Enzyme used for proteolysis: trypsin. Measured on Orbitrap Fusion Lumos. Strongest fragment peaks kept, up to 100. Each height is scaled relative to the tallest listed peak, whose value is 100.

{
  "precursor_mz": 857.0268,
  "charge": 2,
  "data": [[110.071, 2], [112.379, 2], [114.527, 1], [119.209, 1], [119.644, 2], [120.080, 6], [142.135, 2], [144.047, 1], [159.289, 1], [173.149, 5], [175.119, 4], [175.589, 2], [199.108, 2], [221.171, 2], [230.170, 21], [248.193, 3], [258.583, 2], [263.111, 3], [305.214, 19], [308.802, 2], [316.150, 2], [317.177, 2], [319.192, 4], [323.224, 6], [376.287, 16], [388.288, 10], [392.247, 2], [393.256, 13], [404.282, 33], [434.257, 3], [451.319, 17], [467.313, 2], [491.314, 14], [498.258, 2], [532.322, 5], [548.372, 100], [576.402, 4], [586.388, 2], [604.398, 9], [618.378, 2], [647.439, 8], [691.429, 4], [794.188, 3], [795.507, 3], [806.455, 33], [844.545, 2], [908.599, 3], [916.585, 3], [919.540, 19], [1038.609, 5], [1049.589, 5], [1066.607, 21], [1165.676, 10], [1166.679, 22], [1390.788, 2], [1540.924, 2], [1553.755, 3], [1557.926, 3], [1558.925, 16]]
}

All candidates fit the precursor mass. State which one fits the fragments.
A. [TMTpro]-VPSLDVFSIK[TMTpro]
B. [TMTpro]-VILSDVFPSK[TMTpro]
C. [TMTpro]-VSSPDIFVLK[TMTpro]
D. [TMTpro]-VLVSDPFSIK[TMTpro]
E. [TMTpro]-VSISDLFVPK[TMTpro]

(E)
The b and y ion matches total 2 for A, 2 for B, 3 for C, 2 for D and 11 for E.

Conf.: near certain
Peak labels: [(120.080, "F immonium"), (305.214, "tag ion"), (316.150, "ISD internal"), (376.287, "a1+"), (404.282, "b1+"), (451.319, "y1+"), (491.314, "b2+"), (548.372, "y2+"), (576.402, "a3+"), (586.388, "b3-H2O+"), (604.398, "b3+"), (647.439, "y3+"), (691.429, "b4+"), (806.455, "b5+"), (919.540, "b6+"), (1038.609, "a7+"), (1066.607, "b7+"), (1165.676, "b8+")]